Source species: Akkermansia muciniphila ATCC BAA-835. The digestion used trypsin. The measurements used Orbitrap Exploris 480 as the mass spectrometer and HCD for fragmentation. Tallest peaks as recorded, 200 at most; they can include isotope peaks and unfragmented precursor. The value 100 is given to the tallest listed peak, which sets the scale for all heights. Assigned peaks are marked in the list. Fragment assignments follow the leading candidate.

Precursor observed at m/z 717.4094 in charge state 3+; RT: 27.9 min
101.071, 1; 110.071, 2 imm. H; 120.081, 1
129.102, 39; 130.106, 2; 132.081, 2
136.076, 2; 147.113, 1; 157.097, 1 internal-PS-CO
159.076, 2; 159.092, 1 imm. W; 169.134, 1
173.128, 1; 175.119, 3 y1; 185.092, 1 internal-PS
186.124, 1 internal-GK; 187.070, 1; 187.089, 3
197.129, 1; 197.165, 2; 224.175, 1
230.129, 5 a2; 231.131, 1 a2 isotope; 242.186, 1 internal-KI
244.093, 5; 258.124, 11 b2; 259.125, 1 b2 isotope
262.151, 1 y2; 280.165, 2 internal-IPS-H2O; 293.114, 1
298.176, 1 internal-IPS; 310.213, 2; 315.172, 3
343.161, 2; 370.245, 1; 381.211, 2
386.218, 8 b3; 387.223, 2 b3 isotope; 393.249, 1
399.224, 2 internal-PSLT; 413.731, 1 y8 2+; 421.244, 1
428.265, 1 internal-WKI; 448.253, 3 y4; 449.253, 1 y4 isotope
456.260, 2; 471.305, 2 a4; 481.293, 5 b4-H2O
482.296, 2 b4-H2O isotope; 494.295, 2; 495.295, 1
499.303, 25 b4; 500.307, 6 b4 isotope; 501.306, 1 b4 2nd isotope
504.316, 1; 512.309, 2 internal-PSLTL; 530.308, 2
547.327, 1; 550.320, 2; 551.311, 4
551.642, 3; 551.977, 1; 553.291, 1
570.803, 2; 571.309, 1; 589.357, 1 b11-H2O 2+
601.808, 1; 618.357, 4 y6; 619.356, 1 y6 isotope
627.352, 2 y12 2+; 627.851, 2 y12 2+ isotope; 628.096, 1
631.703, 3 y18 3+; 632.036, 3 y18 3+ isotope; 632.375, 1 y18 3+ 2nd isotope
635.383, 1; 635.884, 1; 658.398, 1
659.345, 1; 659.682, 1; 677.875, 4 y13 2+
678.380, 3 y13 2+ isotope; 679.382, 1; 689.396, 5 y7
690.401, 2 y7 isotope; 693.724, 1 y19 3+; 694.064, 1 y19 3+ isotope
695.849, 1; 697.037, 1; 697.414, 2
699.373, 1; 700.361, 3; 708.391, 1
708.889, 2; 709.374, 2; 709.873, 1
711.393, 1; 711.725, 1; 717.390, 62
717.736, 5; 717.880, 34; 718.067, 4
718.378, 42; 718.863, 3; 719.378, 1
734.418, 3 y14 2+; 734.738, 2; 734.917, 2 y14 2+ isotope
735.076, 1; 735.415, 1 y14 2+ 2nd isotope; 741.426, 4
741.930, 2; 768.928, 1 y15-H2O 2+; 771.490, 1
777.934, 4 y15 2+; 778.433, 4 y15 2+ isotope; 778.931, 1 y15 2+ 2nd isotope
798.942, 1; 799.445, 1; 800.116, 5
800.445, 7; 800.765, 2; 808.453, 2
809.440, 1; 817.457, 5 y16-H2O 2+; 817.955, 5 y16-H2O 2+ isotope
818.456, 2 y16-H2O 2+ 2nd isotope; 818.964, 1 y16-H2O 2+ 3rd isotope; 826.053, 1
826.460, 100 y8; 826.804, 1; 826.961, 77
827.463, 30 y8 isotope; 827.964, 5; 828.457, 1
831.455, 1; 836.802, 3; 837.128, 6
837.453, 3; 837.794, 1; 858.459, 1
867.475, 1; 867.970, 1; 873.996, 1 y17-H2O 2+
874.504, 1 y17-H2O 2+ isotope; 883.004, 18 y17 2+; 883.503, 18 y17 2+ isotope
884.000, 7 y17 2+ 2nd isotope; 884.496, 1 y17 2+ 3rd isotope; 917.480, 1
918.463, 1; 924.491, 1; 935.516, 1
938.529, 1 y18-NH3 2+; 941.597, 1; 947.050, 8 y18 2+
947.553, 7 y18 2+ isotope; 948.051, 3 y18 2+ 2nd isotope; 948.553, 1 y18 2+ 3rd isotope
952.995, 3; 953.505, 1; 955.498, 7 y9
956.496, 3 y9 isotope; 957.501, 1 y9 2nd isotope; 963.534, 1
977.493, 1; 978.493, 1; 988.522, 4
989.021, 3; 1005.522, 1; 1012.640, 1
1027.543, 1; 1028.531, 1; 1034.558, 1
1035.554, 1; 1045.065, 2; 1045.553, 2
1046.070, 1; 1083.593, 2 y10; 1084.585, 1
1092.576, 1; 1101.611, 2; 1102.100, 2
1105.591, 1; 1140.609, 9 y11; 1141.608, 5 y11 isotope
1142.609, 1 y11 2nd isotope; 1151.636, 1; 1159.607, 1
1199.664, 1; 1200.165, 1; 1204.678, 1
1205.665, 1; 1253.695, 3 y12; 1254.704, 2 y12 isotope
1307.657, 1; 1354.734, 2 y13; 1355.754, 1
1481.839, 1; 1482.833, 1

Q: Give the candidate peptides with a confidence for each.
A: AWKIPSLTLGKEHAAVSVSR
Conf.: 99%